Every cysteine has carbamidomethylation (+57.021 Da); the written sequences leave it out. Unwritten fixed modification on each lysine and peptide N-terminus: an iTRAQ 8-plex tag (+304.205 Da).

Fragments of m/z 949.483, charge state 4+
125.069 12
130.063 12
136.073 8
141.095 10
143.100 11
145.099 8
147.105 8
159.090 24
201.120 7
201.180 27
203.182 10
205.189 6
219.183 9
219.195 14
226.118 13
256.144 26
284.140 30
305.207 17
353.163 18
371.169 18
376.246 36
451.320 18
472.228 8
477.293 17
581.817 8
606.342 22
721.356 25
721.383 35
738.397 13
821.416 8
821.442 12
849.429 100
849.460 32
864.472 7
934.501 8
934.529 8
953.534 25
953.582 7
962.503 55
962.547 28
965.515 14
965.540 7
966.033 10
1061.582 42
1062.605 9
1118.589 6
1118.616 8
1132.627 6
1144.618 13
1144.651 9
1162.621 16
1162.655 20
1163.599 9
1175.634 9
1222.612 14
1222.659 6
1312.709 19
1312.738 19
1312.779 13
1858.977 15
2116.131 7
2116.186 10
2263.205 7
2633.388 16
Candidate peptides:
  ATEDQLVTPWSFSVASGYTLLRDPQYNK [99%]
Modified residues: only the fixed ones | Formula: C158[13C]14H264N42[15N]2O52 | Calculated mass: 3793.9777 Da | Intensity explained: 57% | Taxon: Arachis hypogaea
Matched peaks: 451.320: y1 +K | 953.534: y5 | 1858.977: y13 | 965.515: y14^2 +A | 2116.131: y16 +SV | 2263.205: y17 +F | 1175.634: y18^2 +S | 2633.388: y20 +PW | 376.246: b1 +A | 477.293: b2 +T | 606.342: b3 +E | 721.356: b4 +D | 849.429: b5 +Q | 962.503: b6 +L | 1061.582: b7 +V | 1162.621: b8 +T | 849.460: y11-17^2 | 1144.618: b8-18 | 226.118: internal PQ | 256.144: internal PW-28 | 284.140: internal PW | 353.163: internal PWS-18 | 371.169: internal PWS | 136.073: imm. Y | 159.090: imm. W

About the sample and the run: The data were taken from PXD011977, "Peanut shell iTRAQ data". The sample was prepared from Arachis hypogaea. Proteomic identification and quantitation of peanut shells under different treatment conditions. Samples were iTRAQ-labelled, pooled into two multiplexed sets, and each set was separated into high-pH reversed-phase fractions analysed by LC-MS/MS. Conditions of this sample: run type: fraction series; material: shell; extract: high-pH reversed-phase peptide fraction; itraq channels: mixed treatment conditions. Cleaved with trypsin. Mass spectrometer used: TripleTOF 5600.